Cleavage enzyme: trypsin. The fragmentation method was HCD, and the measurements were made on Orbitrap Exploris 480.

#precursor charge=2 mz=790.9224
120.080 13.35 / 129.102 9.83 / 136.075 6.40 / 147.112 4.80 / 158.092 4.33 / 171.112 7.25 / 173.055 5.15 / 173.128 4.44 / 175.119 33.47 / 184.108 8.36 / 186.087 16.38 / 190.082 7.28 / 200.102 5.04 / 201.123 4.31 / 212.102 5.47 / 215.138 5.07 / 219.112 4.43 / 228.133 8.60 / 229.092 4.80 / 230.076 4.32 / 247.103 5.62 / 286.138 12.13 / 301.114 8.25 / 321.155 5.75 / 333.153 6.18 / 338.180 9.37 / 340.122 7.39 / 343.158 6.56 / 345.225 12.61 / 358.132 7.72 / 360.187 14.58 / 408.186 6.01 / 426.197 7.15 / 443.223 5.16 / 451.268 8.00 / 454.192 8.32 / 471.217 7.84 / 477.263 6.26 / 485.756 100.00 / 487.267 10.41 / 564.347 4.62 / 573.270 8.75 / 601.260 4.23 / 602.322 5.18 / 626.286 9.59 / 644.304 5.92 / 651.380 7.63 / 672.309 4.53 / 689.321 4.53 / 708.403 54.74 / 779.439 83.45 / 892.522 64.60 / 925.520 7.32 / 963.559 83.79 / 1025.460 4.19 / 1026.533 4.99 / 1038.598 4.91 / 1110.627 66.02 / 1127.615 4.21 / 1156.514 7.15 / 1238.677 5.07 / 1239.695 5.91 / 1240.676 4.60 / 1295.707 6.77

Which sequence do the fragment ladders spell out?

Precursor: m/z 790.9224; charge: 2+; neutral mass: 1579.830 Da.

For the y series, read from the C-terminus and start from water plus a proton (19.018):
y1 175.119: +156.101 = R
y2 338.180: +163.061 = Y
y3 451.268: +113.088 = L/I
y4 564.347: +113.079 = L/I
y5 651.380: +87.033 = S
y6 708.403: +57.023 = G
y7 779.439: +71.036 = A
y8 892.522: +113.083 = L/I
y9 963.559: +71.037 = A
y10 1110.627: +147.068 = F
y11 1238.677: +128.050 = Q
y12 1295.707: +57.030 = G
Whole peptide (MH+) minus the last y ion: 285.13 = a gap (could be E + R, or V + W, in either order)

The b ions, taken from the N-terminus, build up from a proton (1.007):
b2 171.112: +170.105 = a gap (could be A + V, or G + L/I, in either order)
b3 286.138: +115.026 = D
b4 343.158: +57.020 = G
b5 471.217: +128.059 = Q
b7 689.321: +218.104 = a gap (could be A + F, in either order)

What the steps support is [170.105 Da]DGQFALAGSLLYR; they leave the rest open. Any L could be I.

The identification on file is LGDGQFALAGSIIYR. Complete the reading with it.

LG accounts for the 170.105 gap (calc. 170.106).
Total: 1579.836 Da calculated, 1579.830 Da from the precursor.

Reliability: 0.99
Ion assignments: {"Imm-F": 120.080, "Imm-Y": 136.075, "y1-NH3": 158.092, "b2": 171.112, "int GD": 173.055, "int SI-CO": 173.128, "y1": 175.119, "int GQ": 186.087, "int SI": 201.123, "int FA": 219.112, "int GDG": 230.076, "b3": 286.138, "int DGQ": 301.114, "y2-NH3": 321.155, "int GQF": 333.153, "y2": 338.180, "b4": 343.158, "int GDGQ": 358.132, "a5": 443.223, "y3": 451.268, "b5-NH3": 454.192, "b5": 471.217, "y4": 564.347, "b6-NH3": 601.260, "y5": 651.380, "b7": 689.321, "y6": 708.403, "y7": 779.439, "y8": 892.522, "y9": 963.559, "y10": 1110.627, "y11": 1238.677, "y12": 1295.707}